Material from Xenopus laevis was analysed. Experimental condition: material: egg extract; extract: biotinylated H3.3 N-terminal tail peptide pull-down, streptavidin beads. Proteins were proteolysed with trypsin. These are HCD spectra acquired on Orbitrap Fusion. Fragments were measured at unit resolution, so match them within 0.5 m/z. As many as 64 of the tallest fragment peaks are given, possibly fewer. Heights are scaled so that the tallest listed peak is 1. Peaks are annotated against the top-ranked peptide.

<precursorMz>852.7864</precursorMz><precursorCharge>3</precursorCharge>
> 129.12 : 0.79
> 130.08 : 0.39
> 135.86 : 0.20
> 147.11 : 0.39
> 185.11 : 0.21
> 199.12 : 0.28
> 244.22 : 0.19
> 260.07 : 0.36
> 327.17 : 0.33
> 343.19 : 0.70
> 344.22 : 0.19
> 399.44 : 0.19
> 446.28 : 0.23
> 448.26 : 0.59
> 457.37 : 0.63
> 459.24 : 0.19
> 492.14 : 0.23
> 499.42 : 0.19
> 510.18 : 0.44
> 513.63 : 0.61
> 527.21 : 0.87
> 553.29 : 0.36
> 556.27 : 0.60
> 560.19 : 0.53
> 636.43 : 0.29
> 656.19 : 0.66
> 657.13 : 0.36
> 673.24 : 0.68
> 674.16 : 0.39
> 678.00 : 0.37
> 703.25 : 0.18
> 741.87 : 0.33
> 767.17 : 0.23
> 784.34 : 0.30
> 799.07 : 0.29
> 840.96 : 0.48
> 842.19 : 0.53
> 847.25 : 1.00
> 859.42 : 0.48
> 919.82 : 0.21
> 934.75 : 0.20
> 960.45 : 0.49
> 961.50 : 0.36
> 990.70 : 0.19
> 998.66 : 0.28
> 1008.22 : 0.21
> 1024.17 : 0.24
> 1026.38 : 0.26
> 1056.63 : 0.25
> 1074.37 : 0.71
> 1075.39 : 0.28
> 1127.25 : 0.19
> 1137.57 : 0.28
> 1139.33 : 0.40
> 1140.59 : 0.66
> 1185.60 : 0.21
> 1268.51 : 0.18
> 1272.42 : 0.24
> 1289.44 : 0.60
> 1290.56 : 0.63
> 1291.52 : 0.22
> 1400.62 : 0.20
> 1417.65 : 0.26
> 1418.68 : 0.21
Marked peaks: y1+ +K (147.11), y2+ +L (260.07), y4+ +GE (446.28), y5+ +N (560.19), y6+ +L (673.24), y7+ +W (859.42), y8+ +T (960.45), y9+ +N (1074.37), y11+ +SQ (1289.44), y12+ +Q (1417.65), b2++ +RL (135.86), b4+ +EQ (527.21), b5+ +E (656.19), b6+ +K (784.34), b7++ +E (457.37), b8+ +L (1026.38), b8++ (513.63), b9+ +L (1139.33), b11++ +QS (678.00), b12++ +Q (741.87), b13++ +N (799.07), y11-NH3+ (1272.42), y11-H2O++ (636.43), y12-NH3+ (1400.62), b6-NH3+ (767.17), a1+ or y1-H2O+ (129.12), b5+ 13C (657.13), y6+ 13C (674.16), y8+ 13C (961.50), y9+ 13C (1075.39), y12+ 13C (1418.68)
Peptide candidates:
1. RLEQEKELLQSQNTWLNGELK 0.99
Modifications: none | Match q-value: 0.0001 | Observed mass: 2555.337 Da | Stretches of unproven order: R1-L2, E3-Q4, G18-E19